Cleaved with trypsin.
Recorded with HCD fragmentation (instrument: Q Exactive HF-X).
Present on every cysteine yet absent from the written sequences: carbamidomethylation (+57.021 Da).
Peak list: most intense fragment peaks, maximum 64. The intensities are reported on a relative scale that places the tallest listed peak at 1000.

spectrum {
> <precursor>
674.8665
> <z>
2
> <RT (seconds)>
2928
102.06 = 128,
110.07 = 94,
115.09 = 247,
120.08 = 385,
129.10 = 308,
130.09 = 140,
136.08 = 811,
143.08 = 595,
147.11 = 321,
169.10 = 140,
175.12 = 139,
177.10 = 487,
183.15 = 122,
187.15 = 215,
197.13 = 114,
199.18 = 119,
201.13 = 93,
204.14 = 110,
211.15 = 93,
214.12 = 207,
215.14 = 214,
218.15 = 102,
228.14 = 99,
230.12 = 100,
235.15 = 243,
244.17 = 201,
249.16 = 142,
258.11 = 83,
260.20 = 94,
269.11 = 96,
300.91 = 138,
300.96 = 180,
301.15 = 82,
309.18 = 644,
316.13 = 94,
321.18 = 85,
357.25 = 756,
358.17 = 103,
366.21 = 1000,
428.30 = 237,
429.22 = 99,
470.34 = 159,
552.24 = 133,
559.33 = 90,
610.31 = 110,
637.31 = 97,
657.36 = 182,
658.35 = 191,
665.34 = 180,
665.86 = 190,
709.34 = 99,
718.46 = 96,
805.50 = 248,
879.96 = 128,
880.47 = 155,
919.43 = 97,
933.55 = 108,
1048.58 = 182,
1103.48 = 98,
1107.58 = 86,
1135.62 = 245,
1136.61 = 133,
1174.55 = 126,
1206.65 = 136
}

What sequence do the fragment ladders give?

With a charge of 2+, the precursor at m/z 674.8665 amounts to 1347.718 Da as a neutral molecule.

The y series is read from the C-terminus and starts from water plus a proton (19.018):
y1 147.11: +128.09 = K
y2 260.20: +113.09 = L/I
y3 357.25: +97.05 = P
y4 470.34: +113.09 = L/I
y6 718.46: +248.12 = a gap that fits F + T (order open)
y7 805.50: +87.04 = S
y8 933.55: +128.05 = Q
y9 1048.58: +115.03 = D
y10 1135.62: +87.04 = S
y11 1206.65: +71.03 = A
The last y ion falls 142.08 short of MH+, which corresponds to perhaps A + A

b ions in order from the N-terminus, measured from a proton (1.007):
b2 143.08: +142.07 = perhaps A + A
b3 214.12: +71.04 = A
b4 301.15: +87.03 = S

The steps fix [142.07]ASDQS[248.12]LPLK, where a mass stands for residues that they leave open. Leu and Ile weigh the same, so both are written L.

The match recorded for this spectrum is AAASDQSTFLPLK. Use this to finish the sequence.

- AA: calculated 142.074, observed 142.07
- TF: calculated 248.116, observed 248.12
The peptide's calculated mass is 1347.703 Da.

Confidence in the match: 99%
What each peak is: 115.09 [a2], 120.08 [F immonium], 129.10 [y1-H2O], 130.09 [y1-NH3], 143.08 [b2], 147.11 [y1], 214.12 [b3], 230.12 [AAS internal], 260.20 [y2], 301.15 [b4], 357.25 [y3], 470.34 [y4], 665.86 [p-H2O++], 718.46 [y6], 805.50 [y7], 933.55 [y8], 1048.58 [y9], 1135.62 [y10], 1206.65 [y11]